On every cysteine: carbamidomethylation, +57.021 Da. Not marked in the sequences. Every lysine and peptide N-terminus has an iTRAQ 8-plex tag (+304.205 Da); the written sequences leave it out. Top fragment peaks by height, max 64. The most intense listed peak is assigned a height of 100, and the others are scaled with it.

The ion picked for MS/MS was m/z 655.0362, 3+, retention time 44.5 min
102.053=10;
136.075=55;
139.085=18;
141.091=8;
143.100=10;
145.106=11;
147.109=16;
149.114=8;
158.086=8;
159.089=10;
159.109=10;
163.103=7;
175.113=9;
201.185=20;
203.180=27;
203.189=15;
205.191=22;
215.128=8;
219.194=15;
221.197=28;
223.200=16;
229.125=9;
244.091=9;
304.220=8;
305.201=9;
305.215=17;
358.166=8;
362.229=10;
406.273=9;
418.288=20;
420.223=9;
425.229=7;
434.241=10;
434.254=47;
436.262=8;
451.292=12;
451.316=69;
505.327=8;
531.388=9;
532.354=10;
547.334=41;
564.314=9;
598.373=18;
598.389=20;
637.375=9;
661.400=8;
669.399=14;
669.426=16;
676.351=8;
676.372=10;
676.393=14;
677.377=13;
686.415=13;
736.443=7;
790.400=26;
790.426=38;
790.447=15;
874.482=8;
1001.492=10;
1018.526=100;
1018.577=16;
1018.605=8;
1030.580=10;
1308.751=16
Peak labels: 451.316 y(1); 598.389 y(2); 669.426 y(3); 434.254 b(1); 547.334 b(2); 676.372 b(3); 790.426 b(4); 1018.526 b(6); 1001.492 b(6)-NH3; 136.075 imm Y
Best match: ELENLDYLAFK
Estimated confidence: confident, 99%
Close rivals: none in contention
Chemical formula: C77[13C]14H143N19[15N]2O26; Theoretical neutral mass: 1962.0924 Da; Precursor mass error: -2.8 ppm; Bonds covered: 8 of 10; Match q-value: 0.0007; Protein: Catenin alpha 3 (CTNNA3, A0ABI7Z0L0); Position in protein: 180-190; Organism: Felis catus; Observed mass: 1962.087 Da

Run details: Sample origin: Felis catus. The sample: time: 7 days post-infection. The proteins were cleaved with trypsin. MS instrument: TripleTOF 5600.